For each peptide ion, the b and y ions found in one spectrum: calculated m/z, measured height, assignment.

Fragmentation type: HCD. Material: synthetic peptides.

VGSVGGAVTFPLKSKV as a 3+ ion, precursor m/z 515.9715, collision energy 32
118.09 ... 5% = y1; 157.10 ... 70% = b2; 244.13 ... 51% = b3; 246.18 ... 13% = y2; 333.21 ... 22% = y3;
336.23 ... 37% = y6^2; 343.20 ... 4% = b4; 400.22 ... 1% = b5; 409.76 ... 13% = y7^2; 460.28 ... 10% = y8^2;
461.31 ... 23% = y4; 509.82 ... 13% = y9^2; 528.28 ... 7% = b7; 545.34 ... 5% = y10^2; 573.85 ... 13% = y11^2;
574.39 ... 7% = y5; 602.36 ... 73% = y12^2; 627.35 ... 2% = b8; 651.89 ... 13% = y13^2; 671.45 ... 100% = y6;
695.41 ... 10% = y14^2; 714.91 ... 9% = b15^2; 723.92 ... 28% = y15^2; 728.39 ... 1% = b9; 818.51 ... 32% = y7;
919.56 ... 52% = y8; 1018.63 ... 15% = y9; 1089.67 ... 4% = y10; 1146.69 ... 5% = y11; 1203.71 ... 16% = y12

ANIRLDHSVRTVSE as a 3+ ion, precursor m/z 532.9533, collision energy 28
148.06 ... 65% = y1; 186.09 ... 14% = b2; 228.14 ... 2% = b4^2; 235.09 ... 53% = y2; 299.17 ... 1% = b3;
342.20 ... 3% = b6^2; 389.21 ... 3% = y7^2; 410.72 ... 100% = b7^2; 454.24 ... 47% = b8^2; 457.74 ... 41% = y8^2;
503.78 ... 4% = b9^2; 568.36 ... 2% = b5; 571.79 ... 3% = y10^2; 581.83 ... 8% = b10^2; 591.31 ... 18% = y5;
632.35 ... 13% = b11^2; 649.84 ... 10% = y11^2; 681.88 ... 54% = b12^2; 683.38 ... 53% = b6; 690.38 ... 33% = y6;
706.39 ... 23% = y12^2; 725.40 ... 53% = b13^2; 763.41 ... 17% = y13^2; 777.41 ... 73% = y7; 820.44 ... 9% = b7;
914.47 ... 4% = y8

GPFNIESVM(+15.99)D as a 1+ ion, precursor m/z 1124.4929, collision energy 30
155.08 ... 23% = b2; 281.08 ... 83% = y2; 302.15 ... 33% = b3; 380.15 ... 15% = y3; 416.19 ... 100% = b4;
529.28 ... 77% = b5; 658.32 ... 35% = b6; 844.42 ... 25% = b8

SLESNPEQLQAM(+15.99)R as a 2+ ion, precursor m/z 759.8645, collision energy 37
175.12 ... 21% = y1; 201.12 ... 100% = b2; 322.15 ... 8% = y2; 330.17 ... 27% = b3; 393.19 ... 23% = y3;
417.20 ... 5% = b4; 494.75 ... 18% = y8^2; 521.25 ... 24% = y4; 531.24 ... 2% = b5; 634.33 ... 19% = y5;
762.39 ... 16% = y6; 891.44 ... 8% = y7; 988.49 ... 40% = y8; 1102.53 ... 3% = y9; 1189.56 ... 5% = y10

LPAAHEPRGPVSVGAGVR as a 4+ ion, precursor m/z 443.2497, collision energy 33
175.12 ... 17% = y1; 201.63 ... 3% = y4^2; 211.14 ... 5% = b2; 230.14 ... 1% = y5^2; 274.19 ... 3% = y2;
282.18 ... 4% = b3; 331.21 ... 34% = y3; 353.22 ... 4% = b4; 402.25 ... 15% = y4; 459.27 ... 100% = y5;
465.25 ... 2% = b9^2; 473.26 ... 7% = y14^3; 490.28 ... 4% = b5; 496.94 ... 3% = y15^3; 513.78 ... 4% = b10^2;
520.62 ... 4% = y16^3; 552.97 ... 10% = y17^3; 558.34 ... 8% = y6; 563.31 ... 15% = b11^2; 576.34 ... 34% = y12^2;
606.83 ... 27% = b12^2; 619.32 ... 5% = b6; 640.86 ... 6% = y13^2; 645.37 ... 6% = y7; 684.87 ... 2% = b14^2;
709.39 ... 10% = y14^2; 744.91 ... 9% = y15^2; 780.42 ... 9% = y16^2; 898.51 ... 2% = y10; 929.50 ... 1% = b9

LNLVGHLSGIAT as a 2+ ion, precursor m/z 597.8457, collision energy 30
120.07 ... 76% = y1; 191.10 ... 71% = y2; 228.13 ... 100% = b2; 341.22 ... 32% = b3; 446.26 ... 6% = b9^2;
561.32 ... 3% = y6; 634.37 ... 21% = b6; 747.45 ... 24% = b7; 755.40 ... 17% = y8; 834.48 ... 15% = b8;
854.47 ... 19% = y9; 891.50 ... 71% = b9; 967.56 ... 16% = y10; 1004.59 ... 66% = b10; 1075.63 ... 20% = b11;
1081.60 ... 6% = y11

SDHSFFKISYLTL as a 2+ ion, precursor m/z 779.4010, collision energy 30
132.10 ... 14% = y1; 233.15 ... 100% = y2; 340.13 ... 53% = b3; 346.23 ... 11% = y3; 425.20 ... 7% = b7^2;
427.16 ... 31% = b4; 481.74 ... 16% = b8^2; 525.26 ... 10% = b9^2; 574.23 ... 22% = b5; 606.79 ... 32% = b10^2;
663.33 ... 27% = b11^2; 678.37 ... 36% = y11^2; 713.85 ... 20% = b12^2; 721.29 ... 45% = b6; 849.39 ... 28% = b7;
962.47 ... 26% = b8; 1049.51 ... 14% = b9; 1131.64 ... 10% = y9; 1212.57 ... 26% = b10; 1218.68 ... 10% = y10;
1325.65 ... 30% = b11; 1355.74 ... 11% = y11

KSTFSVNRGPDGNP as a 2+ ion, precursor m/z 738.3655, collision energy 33
116.07 ... 51% = y1; 216.13 ... 15% = b2; 230.11 ... 6% = y2; 595.30 ... 49% = b11^2; 623.81 ... 11% = b12^2;
650.35 ... 6% = b6; 680.83 ... 100% = b13^2; 712.34 ... 12% = y7; 826.38 ... 27% = y8; 920.49 ... 12% = b8;
925.45 ... 25% = y9; 1012.48 ... 60% = y10; 1159.55 ... 36% = y11; 1260.60 ... 29% = y12; 1347.63 ... 44% = y13

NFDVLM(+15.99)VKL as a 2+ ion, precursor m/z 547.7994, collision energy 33
132.10 ... 5% = y1; 260.20 ... 48% = y2; 262.12 ... 55% = b2; 359.27 ... 24% = y3; 359.73 ... 3% = y6^2;
377.15 ... 32% = b3; 476.21 ... 12% = b4; 490.78 ... 2% = y8^2; 506.30 ... 38% = y4; 589.30 ... 2% = b5;
619.38 ... 57% = y5; 718.45 ... 43% = y6; 736.33 ... 3% = b6; 833.48 ... 100% = y7; 980.55 ... 6% = y8